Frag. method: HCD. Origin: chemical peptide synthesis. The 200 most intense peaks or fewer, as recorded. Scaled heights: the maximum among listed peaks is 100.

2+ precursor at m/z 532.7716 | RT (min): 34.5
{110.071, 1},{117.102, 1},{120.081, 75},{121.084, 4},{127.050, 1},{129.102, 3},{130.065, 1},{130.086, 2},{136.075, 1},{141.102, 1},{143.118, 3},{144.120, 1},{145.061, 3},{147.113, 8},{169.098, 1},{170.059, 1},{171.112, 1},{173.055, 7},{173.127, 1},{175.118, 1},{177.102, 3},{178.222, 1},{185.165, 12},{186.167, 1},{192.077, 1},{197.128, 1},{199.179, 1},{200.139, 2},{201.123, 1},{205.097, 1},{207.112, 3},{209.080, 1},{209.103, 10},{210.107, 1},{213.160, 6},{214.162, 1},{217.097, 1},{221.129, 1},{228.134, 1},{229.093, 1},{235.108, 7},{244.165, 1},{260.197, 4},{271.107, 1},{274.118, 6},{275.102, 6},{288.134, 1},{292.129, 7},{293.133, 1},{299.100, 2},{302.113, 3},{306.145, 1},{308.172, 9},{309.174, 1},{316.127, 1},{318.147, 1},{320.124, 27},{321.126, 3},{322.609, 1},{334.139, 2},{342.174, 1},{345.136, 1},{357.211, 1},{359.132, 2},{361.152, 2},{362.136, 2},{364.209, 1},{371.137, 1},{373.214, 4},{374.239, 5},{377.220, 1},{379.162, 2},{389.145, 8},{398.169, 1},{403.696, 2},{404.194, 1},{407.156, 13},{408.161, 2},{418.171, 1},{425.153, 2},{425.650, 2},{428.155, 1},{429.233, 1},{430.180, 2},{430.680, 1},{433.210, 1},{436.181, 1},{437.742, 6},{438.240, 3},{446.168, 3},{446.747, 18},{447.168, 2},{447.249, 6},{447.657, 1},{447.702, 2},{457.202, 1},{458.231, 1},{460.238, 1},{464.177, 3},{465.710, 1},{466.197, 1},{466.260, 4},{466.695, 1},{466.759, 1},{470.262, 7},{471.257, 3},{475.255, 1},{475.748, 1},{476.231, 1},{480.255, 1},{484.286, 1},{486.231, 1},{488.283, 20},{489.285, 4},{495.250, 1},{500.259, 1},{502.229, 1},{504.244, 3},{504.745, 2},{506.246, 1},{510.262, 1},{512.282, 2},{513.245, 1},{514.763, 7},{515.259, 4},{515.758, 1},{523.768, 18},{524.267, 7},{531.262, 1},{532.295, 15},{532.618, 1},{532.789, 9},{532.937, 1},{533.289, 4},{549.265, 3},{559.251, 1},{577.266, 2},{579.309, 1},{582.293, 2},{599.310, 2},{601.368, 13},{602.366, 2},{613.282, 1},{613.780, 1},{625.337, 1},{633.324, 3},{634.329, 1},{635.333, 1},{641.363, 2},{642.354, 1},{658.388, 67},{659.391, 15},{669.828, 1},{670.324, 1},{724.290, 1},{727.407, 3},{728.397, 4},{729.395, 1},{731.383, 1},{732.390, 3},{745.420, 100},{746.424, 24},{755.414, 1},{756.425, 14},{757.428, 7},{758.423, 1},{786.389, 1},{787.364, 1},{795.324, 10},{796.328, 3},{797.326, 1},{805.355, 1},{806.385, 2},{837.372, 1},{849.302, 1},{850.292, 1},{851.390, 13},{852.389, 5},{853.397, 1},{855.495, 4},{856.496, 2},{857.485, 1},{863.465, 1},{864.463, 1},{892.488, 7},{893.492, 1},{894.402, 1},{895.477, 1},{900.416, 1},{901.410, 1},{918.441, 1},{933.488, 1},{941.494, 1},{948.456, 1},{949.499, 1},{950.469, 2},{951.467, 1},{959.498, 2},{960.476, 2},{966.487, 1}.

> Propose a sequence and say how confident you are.
* DGFSGINNLK (0.99)

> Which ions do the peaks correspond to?
147.113 y1, 260.197 y2, 374.239 y3, 488.283 y4, 601.368 y5, 658.388 y6, 745.420 y7, 373.214 y7 2+, 892.488 y8, 446.747 y8 2+, 475.255 y9 2+, 173.055 b2, 320.124 b3, 407.156 b4, 464.177 b5, 577.266 b6, 805.355 b8, 129.102 y1-H2O, 130.086 y1-NH3, 357.211 y3-NH3, 471.257 y4-NH3, 641.363 y6-NH3, 727.407 y7-H2O, 728.397 y7-NH3, 364.209 y7-H2O 2+, 437.742 y8-H2O 2+, 302.113 b3-H2O, 389.145 b4-H2O, 446.168 b5-H2O, 559.251 b6-H2O, 900.416 b9-H2O, 145.061 a2, 292.129 a3, 379.162 a4, 436.181 a5, 549.265 a6, 523.768 p-H2O 2+, 143.118 internal GI-CO, 171.112 internal GI, 177.102 internal GF-CO, 200.139 internal IN-CO, 205.097 internal GF, 207.112 internal FS-CO, 217.097 internal FS-H2O, 228.134 internal IN, 229.093 internal NN, 235.108 internal FS, 120.081 F immonium, 121.084 F immonium isotope, 144.120 internal GI-CO isotope, 293.133 a3 isotope, 321.126 b3 isotope, 408.161 b4 isotope, 438.240 y8-H2O 2+ isotope, 447.168 b5-H2O isotope, 447.249 y8 2+ isotope, 489.285 y4 isotope, 524.267 p-H2O 2+ isotope, 602.366 y5 isotope, 659.391 y6 isotope, 729.395 y7-NH3 isotope, 746.424 y7 isotope, 893.492 y8 isotope

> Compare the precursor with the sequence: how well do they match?
By calculation the m/z is 532.7722, which means an error of -1.1 ppm.

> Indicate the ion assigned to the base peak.
The annotation at m/z 745.420 is y7, which stands for the last 7 residues (SGINNLK), charge 1+.